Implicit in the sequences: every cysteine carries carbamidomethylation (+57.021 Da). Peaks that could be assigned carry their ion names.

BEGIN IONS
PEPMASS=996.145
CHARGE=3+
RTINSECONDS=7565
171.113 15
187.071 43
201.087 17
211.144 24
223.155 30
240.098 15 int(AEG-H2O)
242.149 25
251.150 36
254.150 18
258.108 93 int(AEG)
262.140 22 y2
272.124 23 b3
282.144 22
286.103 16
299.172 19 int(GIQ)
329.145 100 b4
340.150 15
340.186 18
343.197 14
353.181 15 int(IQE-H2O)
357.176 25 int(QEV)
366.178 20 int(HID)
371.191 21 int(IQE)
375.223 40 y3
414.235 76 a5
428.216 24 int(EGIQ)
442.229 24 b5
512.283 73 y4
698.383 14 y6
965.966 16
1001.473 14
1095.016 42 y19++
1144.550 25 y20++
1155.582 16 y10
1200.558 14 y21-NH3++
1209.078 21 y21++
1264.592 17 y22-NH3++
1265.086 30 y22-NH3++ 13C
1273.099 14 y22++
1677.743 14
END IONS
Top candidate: AAEGIQEVSTACTWNGRPCSLSVHIDK
Match probability: 90%
Theoretical neutral mass: 2985.4073 Da
Intensity explained: 70%
Bond coverage: 11 of 26
Source protein: Alpha-1-syntrophin (Snta1, Q61234)
Residues: 401-427
Taxon: Mus musculus
Order taken from the database: A1-E3, S9-R17, P18-L21, S22-V23, D26-K27

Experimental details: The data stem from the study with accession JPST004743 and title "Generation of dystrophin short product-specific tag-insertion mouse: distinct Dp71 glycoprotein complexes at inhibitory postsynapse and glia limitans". Sample source (organism): Mus musculus. The digesting enzyme was trypsin. Tandem mass spectra were obtained on Q Exactive by means of HCD fragmentation.